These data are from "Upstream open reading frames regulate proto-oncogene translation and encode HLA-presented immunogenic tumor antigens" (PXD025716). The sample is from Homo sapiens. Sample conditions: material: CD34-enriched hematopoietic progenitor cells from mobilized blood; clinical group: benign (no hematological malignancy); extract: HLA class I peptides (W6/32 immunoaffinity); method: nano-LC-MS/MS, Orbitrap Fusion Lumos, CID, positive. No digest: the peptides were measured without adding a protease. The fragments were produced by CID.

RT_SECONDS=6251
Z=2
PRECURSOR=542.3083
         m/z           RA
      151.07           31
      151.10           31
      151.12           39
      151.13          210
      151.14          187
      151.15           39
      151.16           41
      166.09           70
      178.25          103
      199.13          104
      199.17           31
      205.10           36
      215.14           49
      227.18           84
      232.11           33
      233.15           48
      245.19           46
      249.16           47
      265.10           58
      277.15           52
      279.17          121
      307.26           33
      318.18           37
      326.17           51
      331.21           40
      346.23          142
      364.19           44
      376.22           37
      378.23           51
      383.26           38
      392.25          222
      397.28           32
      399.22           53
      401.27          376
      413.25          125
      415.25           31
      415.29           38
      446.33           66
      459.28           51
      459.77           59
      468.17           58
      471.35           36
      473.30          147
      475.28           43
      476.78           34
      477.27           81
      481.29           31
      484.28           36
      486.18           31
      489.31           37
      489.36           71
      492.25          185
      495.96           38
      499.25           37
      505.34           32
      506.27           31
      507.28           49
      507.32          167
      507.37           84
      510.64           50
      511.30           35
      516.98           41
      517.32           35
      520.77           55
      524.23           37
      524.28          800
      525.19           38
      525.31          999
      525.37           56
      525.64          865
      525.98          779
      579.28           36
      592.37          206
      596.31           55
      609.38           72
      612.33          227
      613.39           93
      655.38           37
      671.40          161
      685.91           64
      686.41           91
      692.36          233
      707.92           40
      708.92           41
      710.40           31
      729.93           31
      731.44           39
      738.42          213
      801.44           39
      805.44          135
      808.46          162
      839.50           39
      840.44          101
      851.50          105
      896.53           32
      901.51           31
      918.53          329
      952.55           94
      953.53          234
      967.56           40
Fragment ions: 166.09 y1; 279.17 y2; 392.25 y3; 505.34 y4; 592.37 y5; 364.19 b3; 492.25 b4; 579.28 b5; 692.36 b6; 805.44 b7; 918.53 b8; 901.51 b8-NH3
Top hit: SYLQSLLLF (90%)
Mods: none | Chemical formula: C53H82N10O14 | Theoretical neutral mass: 1082.6012 Da | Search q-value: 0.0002 | Protein match: MICOS complex subunit MIC60 (IMMT, Q16891) | Residues: 661-669 | Taxon: Homo sapiens | Precursor neutral mass: 1082.602 Da | Stretches of unproven order: S1-L3